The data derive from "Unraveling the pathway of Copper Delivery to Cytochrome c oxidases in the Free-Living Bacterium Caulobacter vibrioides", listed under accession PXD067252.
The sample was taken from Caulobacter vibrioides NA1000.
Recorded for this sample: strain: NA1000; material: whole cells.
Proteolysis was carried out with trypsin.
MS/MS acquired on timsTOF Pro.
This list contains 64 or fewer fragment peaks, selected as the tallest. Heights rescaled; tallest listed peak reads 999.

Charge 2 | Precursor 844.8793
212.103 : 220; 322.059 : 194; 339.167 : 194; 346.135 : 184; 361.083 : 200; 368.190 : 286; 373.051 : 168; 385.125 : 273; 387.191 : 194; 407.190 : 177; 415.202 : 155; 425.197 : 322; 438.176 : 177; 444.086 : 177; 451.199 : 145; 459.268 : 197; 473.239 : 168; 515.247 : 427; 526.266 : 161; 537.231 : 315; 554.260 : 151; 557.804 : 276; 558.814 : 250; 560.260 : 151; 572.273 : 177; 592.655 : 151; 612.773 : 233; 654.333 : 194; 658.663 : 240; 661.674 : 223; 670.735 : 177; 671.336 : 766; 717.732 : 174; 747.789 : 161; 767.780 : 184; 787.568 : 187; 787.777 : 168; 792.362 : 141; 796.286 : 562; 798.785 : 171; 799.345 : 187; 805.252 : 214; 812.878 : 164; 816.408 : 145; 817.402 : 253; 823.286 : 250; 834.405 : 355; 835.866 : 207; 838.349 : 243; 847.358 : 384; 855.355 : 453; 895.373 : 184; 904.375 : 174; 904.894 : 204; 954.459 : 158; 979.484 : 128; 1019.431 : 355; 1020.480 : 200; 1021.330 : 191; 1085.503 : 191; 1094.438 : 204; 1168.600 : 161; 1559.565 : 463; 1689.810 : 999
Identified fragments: [(387.191, "b4"), (407.190, "y3-H2O"), (425.197, "y3"), (515.247, "b5"), (554.260, "b6-H2O"), (572.273, "b6"), (671.336, "b7"), (812.878, "precursor-CH4SO(2+)"), (834.405, "b8"), (835.866, "precursor-H2O(2+)"), (855.355, "y7")]
Sequence: VASEQGVYPADM[Oxidation]DYK (90%)
Explained intensity: 22%; Bonds covered: 6 of 14; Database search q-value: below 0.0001; Source protein: ABC transporter substrate-binding protein (CCNA_02716, A0A0H3CCW7); Taxon: Caulobacter vibrioides; Neutral mass: 1687.744 Da; Order not fixed by the main ion series: V1-E4, P9-M12, D13-K15